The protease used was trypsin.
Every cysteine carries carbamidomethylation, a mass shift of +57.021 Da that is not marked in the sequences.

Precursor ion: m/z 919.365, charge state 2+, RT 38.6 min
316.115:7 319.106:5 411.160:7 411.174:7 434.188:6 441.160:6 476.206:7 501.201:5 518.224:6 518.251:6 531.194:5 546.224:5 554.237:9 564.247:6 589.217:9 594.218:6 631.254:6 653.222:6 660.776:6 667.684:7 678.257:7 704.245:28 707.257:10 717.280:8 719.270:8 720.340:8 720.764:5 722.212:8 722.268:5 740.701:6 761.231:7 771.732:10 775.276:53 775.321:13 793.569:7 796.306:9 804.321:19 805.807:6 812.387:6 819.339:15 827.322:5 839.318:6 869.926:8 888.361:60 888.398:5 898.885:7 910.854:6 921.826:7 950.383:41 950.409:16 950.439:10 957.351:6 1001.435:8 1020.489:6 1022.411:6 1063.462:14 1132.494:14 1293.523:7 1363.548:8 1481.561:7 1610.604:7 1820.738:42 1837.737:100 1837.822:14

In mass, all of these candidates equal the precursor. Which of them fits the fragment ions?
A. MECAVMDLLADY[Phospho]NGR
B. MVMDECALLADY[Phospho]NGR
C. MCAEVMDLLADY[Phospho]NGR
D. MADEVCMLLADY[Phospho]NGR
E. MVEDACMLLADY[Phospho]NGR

MVEDACMLLADY[Phospho]NGR, listed as E. Matched ions (b and y): 8 for A, 8 for B, 8 for C, 9 for D and 11 for E.

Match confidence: confident, 99%
Peak annotations:
589.217 y4+
704.245 y5+
775.276 y6+
888.361 y7+
1001.435 y8+
1132.494 y9+
1363.548 y11+
804.321 y13++
546.224 b5+
950.383 b8+
1063.462 b9+
910.854 precursor-NH3++
1837.737 precursor+
316.115 EDA internal
518.251 CMLL internal